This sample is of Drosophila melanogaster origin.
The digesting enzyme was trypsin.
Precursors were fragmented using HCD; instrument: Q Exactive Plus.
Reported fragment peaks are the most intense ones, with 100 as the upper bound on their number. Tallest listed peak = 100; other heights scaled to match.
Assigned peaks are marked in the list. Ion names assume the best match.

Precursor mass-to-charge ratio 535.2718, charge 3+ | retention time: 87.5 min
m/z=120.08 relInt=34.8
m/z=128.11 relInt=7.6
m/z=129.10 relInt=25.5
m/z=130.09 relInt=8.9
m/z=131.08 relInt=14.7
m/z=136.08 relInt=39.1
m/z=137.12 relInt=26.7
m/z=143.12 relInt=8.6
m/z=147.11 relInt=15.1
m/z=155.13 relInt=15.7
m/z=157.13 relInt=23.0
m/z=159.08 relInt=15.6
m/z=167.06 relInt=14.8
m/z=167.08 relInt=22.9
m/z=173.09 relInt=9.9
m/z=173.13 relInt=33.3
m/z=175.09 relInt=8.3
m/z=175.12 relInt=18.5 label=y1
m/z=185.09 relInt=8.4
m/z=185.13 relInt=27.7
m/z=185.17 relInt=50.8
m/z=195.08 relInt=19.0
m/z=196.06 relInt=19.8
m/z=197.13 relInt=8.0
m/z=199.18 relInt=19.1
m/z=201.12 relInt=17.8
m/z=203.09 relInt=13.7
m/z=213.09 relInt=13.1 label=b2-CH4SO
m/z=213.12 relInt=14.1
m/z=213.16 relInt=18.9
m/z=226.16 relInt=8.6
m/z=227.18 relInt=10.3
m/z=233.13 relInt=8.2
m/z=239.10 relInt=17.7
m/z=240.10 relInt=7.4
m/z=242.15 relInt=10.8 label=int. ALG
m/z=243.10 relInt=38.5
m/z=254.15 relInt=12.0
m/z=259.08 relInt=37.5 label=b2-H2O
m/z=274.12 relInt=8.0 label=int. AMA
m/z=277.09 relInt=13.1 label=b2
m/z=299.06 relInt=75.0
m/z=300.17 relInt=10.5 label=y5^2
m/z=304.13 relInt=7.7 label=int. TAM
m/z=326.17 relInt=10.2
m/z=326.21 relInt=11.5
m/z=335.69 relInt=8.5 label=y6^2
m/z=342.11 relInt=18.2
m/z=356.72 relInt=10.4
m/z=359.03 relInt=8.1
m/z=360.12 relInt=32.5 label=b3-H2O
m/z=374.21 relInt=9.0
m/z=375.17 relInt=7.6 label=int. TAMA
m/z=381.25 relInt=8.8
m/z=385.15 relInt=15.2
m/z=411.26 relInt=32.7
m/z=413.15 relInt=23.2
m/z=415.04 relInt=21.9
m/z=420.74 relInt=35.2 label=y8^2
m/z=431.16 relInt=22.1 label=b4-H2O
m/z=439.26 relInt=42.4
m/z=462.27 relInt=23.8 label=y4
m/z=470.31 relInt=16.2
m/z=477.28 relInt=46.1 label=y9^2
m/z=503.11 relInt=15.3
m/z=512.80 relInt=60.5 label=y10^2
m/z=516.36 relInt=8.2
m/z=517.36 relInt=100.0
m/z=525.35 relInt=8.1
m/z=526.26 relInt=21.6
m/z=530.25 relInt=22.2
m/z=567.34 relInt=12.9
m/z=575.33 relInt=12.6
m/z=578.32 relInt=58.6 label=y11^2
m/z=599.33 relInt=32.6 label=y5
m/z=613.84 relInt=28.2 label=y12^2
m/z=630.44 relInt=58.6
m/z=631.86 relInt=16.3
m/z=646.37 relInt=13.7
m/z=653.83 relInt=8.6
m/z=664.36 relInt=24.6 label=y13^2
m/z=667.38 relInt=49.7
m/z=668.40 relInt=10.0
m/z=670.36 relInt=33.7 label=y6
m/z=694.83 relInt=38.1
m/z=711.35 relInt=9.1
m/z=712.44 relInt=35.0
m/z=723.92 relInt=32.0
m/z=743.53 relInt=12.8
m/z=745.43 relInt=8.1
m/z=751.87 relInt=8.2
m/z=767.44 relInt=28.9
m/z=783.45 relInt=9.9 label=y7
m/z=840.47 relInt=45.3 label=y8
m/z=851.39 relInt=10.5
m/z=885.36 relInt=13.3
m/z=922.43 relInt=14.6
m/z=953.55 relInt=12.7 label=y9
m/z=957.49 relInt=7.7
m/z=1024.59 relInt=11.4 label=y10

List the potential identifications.
1. EM(ox)TAMALGLAHSLSR (prob. 99%)